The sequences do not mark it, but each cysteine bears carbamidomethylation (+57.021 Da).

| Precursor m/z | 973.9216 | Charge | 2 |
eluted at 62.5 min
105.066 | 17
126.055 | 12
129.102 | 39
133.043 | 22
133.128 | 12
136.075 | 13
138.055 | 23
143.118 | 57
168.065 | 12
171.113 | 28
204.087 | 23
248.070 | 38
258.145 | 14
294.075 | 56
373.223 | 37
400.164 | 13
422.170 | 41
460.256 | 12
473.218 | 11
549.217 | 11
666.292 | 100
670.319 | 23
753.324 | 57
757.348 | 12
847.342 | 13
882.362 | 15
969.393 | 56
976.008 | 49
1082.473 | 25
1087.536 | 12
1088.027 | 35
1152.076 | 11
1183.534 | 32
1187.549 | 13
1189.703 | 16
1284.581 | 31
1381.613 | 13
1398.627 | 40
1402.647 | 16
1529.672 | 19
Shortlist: {"GISCMNTTLSESPFKCD": "99%"}
Molecular formula: C79H127N21O30S3
Precursor error: +3.4 ppm
Backbone bonds with an ion: 13 of 16
Protein: Inorganic pyrophosphatase (PPA1, Q15181)
Protein positions: 239-255
Protein's organism: Homo sapiens
Fragment matches: imm(C(cam)) at 133.043; a2+ at 143.118; b2+ at 171.113; SC internal at 248.070; b3+ at 258.145; y2+ at 294.075; PFK internal at 373.223; b4-H2O+ at 400.164; y3+ at 422.170; SPFK internal at 460.256; b5+ at 549.217; y5+ at 666.292; y6+ at 753.324; b8-H2O+ at 847.342; y7+ at 882.362; y8+ at 969.393; y9+ at 1082.473; y10+ at 1183.534; y11+ at 1284.581; y12-NH3+ at 1381.613; y12+ at 1398.627; y13+ at 1529.672

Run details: Taxonomy: Homo sapiens. Recorded for this sample: extract: whole proteome; method: triplex SILAC (light/medium/heavy), basic reversed-phase fractionation, Q Exactive; silac mix: light DMSO, medium lenalidomide 1 uM, heavy lenalidomide 10 uM; fraction: 07. The technique used to fragment the peptides was HCD.